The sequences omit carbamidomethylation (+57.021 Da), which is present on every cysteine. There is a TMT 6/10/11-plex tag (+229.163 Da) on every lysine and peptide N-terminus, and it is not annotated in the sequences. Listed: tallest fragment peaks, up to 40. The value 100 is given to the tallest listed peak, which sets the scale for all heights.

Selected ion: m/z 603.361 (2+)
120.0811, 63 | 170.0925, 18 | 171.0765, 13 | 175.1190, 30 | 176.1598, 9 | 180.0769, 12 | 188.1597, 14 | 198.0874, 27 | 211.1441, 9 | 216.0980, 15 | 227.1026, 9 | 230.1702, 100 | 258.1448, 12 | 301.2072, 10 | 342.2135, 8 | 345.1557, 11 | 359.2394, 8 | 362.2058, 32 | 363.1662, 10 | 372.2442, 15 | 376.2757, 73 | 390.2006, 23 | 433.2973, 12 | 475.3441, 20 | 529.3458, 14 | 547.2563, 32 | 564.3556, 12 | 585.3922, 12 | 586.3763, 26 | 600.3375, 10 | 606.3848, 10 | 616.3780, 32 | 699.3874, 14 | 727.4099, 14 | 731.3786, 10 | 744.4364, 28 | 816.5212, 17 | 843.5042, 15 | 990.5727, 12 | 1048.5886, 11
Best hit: DSDILGK 95%
Mods: only the fixed ones
Backbone bonds with an ion: 3 of 6
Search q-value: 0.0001
Measured neutral mass: 1204.707 Da
Fragment matches:
376.2757	y(1)
433.2973	y(2)
547.2563	b(3)
529.3458	y(3)-NH3
843.5042	y(6)-H2O
230.1702	cleaved tag

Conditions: Species sampled: Mus musculus. Sample conditions: material: liver. The sample was digested using trypsin. Which instrument? Q Exactive HF.